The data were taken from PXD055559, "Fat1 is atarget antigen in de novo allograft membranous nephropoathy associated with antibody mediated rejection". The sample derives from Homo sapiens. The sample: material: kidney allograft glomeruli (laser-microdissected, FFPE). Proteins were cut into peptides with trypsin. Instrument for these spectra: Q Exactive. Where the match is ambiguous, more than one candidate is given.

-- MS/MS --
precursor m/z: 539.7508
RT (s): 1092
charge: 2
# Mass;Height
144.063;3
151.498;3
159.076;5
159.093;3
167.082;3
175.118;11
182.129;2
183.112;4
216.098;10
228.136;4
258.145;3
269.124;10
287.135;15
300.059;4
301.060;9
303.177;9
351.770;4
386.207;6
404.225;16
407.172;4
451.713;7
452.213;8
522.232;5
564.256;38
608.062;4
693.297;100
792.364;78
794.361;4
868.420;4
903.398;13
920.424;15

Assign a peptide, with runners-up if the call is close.
  ASQVEC(cam)TGAR (99%)

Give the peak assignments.
b2 = 159.076, y1 = 175.118, internal SQ = 216.098, internal QV = 228.136, b3-H2O = 269.124, b3 = 287.135, y3 = 303.177, b4 = 386.207, y4 = 404.225, y8-H2O++ = 451.713, y8-H2O++ 13C = 452.213, y5 = 564.256, y6 = 693.297, y7 = 792.364, y8-NH3 = 903.398, y8 = 920.424

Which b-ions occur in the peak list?
b2, b3 and b4.

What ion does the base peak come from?
mz=693.297; ion=y6; description=the last 6 residues (ECTGAR), charge 1+

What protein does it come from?
Leucine-rich repeat-containing protein 15 (LRRC15, Q8TF66), residues 34 to 43.

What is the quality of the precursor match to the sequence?
The calculated m/z equals 539.7509; accordingly, the error equals -0.2 ppm.